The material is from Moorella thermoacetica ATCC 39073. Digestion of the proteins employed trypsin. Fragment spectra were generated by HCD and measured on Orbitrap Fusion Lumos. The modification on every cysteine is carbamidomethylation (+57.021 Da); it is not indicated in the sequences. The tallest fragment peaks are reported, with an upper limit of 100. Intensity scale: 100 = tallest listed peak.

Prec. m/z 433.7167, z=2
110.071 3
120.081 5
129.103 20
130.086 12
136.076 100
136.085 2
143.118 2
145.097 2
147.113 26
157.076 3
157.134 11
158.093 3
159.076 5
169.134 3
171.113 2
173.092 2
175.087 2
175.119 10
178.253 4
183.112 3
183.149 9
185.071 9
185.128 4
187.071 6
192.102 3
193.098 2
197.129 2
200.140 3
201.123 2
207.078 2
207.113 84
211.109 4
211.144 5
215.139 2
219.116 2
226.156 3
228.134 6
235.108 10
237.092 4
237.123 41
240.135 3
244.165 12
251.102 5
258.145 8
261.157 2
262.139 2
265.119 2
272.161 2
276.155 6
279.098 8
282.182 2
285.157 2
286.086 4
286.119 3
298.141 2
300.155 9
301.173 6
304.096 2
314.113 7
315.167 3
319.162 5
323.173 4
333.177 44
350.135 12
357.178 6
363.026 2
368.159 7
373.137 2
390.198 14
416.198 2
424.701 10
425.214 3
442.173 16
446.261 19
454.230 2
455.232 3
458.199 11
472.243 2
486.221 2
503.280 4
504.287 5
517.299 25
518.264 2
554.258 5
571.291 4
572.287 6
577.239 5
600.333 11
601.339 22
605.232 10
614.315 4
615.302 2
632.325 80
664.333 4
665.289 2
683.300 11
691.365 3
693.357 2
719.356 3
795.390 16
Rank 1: AYDAIGEK [0.99]
PTMs: none; Chemical formula: C38H59N9O14; Calculated monoisotopic mass: 865.4181 Da; Explained intensity: 58%; Neutral mass: 865.419 Da; Order not shown by the fragments: none
Labelled peaks:
- 129.103: y1-H2O
- 130.086: y1-NH3
- 136.076: imm(Y)
- 143.118: internal IG-CO
- 147.113: y1
- 157.134: internal AI-CO
- 159.076: internal DA-CO
- 171.113: internal IG
- 185.128: internal AI
- 187.071: internal DA
- 207.113: a2
- 235.108: b2
- 251.102: internal YD-CO
- 258.145: y2-H2O
- 276.155: y2
- 279.098: internal YD
- 300.155: internal DAI
- 315.167: y3-H2O
- 333.177: y3
- 350.135: b3
- 357.178: internal DAIG
- 446.261: y4
- 517.299: y5
- 614.315: y6-H2O
- 615.302: y6-NH3
- 632.325: y6
- 795.390: y7
Looks chimeric with: TYPIAGDK, 2+, precursor 432.73. Ions: y2 262.139, b2 265.119, y3 319.162, y4 390.198, y5 503.280, y6 600.333